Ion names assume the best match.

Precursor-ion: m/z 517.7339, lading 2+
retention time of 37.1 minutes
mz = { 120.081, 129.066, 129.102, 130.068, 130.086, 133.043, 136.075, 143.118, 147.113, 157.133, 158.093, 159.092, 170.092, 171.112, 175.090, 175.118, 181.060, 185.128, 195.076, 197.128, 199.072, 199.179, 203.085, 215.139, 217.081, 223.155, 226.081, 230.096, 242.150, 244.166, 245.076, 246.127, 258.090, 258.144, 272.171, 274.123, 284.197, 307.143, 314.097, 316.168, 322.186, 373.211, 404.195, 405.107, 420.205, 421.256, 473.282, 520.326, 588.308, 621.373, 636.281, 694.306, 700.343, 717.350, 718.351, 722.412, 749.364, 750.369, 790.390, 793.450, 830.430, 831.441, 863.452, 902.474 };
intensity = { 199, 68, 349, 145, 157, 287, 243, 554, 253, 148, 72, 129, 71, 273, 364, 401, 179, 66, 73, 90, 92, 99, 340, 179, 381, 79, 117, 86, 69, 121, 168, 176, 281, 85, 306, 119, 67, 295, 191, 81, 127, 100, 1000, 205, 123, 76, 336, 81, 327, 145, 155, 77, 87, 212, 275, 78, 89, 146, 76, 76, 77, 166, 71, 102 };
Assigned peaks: 404.195 [y3], 217.081 [a2], 129.102 [y1-H2O], 307.143 [y2], 133.043 [immonium C(cam)], 147.113 [y1], 405.107 [b3], 245.076 [b2], 130.086 [y1-NH3], 790.390 [y6]
Candidates, best first:
1. DEC[Carbamidomethyl]LLPC[Carbamidomethyl]K, probability 98%
Modifications: carbamidomethylation on C3 and carbamidomethylation on C7 | Chemical formula: C42H71N11O15S2 | Theoretical neutral mass: 1033.4573 Da | Precursor mass error: -3.9 ppm | Bonds covered: 5 of 7 | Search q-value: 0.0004 | Species: Mus musculus | Order not fixed by the main ion series: D1-E2
Probably co-isolated: GILLTDGSEK (2+), giving 171.112 [b2], 284.197 [b3], 420.205 [y4], 636.281 [y6], 749.364 [y7]

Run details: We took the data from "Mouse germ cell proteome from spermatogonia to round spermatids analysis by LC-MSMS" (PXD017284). Species: Mus musculus. Sample details: material: male germ cells; time: round spermatids; fraction: fraction 1. The peptides come from proteins digested with trypsin. Data were collected with HCD fragmentation on Q Exactive HF.